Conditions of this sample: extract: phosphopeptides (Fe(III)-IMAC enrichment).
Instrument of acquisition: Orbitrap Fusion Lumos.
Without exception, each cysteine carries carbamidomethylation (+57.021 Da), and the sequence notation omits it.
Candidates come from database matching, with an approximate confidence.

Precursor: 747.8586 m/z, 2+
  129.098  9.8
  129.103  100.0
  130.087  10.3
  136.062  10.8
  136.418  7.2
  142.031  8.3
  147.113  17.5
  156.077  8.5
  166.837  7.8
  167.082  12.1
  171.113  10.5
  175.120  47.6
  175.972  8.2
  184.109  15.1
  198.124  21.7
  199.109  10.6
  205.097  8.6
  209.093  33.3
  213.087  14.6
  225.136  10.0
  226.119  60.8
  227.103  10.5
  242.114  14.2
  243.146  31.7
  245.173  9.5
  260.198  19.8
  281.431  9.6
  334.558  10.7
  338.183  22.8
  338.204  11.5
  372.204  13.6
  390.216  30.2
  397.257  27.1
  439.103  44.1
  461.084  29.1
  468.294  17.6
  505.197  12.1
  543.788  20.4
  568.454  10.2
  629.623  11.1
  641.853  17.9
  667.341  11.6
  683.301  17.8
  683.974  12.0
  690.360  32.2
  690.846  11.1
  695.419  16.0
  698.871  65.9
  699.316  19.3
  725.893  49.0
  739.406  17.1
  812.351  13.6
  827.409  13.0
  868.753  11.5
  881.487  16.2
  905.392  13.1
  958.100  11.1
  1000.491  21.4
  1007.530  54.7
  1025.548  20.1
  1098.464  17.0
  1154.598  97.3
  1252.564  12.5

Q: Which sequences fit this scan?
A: NKFGS[+79.9663]ADNIAHLK
Chance of being right: 0.99
Could also be: none in contention

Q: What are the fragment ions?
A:
y1-H2O 129.10
y11-H3PO4 1154.60
p-H3PO4++ 698.87
b2-NH3 226.12
y10-H3PO4 1007.53
b2 243.15
b3 390.22
y3 397.26
b10-H3PO4 1000.49
y2 260.20
y12-H3PO4++ 641.85
y4 468.29
y1 147.11
b10 1098.46
y8 881.49
y6 695.42
b3-H2O 372.20
y12++ 690.85
y1-NH3 130.09
b2-H2O 225.14
FG internal 205.10

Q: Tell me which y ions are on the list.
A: y1, y2, y3, y4, y6, y8 and y12.

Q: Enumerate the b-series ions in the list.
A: b2, b3 and b10.

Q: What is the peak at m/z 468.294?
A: m/z 468.294 = y4; the last 4 residues (AHLK), charge 1+.

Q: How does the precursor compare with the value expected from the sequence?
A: Error -0.1 ppm vs. calculated m/z 747.8587.